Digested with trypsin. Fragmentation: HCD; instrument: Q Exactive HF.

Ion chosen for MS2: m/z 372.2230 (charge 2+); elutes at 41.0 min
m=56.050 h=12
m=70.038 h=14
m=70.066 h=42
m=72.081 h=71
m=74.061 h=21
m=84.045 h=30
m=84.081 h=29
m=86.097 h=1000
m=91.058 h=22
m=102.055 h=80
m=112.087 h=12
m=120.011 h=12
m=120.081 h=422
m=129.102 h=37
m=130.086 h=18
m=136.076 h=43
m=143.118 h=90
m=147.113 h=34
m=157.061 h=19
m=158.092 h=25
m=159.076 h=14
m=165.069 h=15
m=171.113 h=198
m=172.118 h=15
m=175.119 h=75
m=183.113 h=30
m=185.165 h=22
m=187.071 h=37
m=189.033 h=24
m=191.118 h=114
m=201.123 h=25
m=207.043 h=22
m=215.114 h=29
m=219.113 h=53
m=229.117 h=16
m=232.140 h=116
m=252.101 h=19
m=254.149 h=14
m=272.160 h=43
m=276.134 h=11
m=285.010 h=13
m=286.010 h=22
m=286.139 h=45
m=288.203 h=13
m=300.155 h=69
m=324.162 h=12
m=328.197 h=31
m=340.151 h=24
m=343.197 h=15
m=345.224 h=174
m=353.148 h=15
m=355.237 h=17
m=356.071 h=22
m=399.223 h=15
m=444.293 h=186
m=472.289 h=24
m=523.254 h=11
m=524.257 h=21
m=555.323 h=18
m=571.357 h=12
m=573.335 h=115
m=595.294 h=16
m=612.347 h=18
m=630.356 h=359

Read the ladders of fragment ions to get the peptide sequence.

Precursor: m/z 372.2230; charge: 2+; neutral mass: 742.431 Da.

In the y series, reading runs from the C-terminus and begins at water plus a proton (19.018):
y1 175.119: +156.101 = R
y2 232.140: +57.021 = G
y3 345.224: +113.084 = L/I
y4 444.293: +99.069 = V
y5 573.335: +129.042 = E
y6 630.356: +57.021 = G
Spacing between the final y ion and MH+: 113.08 = L/I

The b series goes from the N-terminus, and its starting value is a proton (1.007):
b2 171.113: +170.106 = a gap consistent with A + V, or G + L/I
b3 300.155: +129.042 = E
b4 399.223: +99.068 = V
Difference between MH+ less water and the last b ion: 326.21 = a stretch of undetermined residues

The peptide that matches is LGEVLGR, with a calculated mass of 742.434 Da. These steps cannot tell L from I.

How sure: confident
Annotated peaks: 175.12: y1 +R, 232.14: y2 +G, 345.22: y3 +L, 444.29: y4 +V, 573.34: y5 +E, 630.36: y6 +G, 171.11: b2 +LG, 300.16: b3 +E, 399.22: b4 +V, 158.09: y1-17, 215.11: y2-17, 328.20: y3-17, 555.32: y5-18, 612.35: y6-18, 143.12: a2, 272.16: a3, 159.08: internal GE-28, 187.07: internal GE, 201.12: internal EV-28, 229.12: internal EV, 286.14: internal GEV, 72.08: imm V, 84.05: imm E-18, 86.10: imm L/I, 102.06: imm E, 112.09: imm R-17, 172.12: b2 13C